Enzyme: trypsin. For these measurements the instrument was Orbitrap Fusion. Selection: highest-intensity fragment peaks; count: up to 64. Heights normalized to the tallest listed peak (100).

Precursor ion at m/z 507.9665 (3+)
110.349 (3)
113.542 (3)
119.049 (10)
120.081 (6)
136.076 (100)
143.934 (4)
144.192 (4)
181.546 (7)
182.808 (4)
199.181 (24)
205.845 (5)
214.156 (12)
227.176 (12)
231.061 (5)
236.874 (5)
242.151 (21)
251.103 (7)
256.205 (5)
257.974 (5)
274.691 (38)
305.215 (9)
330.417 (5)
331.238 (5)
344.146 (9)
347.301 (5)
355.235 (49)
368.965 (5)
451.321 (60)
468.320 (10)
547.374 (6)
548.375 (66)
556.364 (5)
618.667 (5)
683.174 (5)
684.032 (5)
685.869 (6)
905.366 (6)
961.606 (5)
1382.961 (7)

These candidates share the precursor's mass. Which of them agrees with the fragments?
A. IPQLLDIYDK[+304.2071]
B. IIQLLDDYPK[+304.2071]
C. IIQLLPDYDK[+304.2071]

Answer: B
Totals of matched b and y ions: 1 for A, 6 for B and 4 for C.

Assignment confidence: very strong
Marked peaks: 136.076: immonium Y; 199.181: a2; 214.156: IQ-CO internal; 227.176: b2; 231.061: DD internal; 242.151: IQ internal; 274.691: y2++; 305.215: intact tag; 344.146: LDD internal; 355.235: b3; 451.321: y1; 468.320: b4; 548.375: y2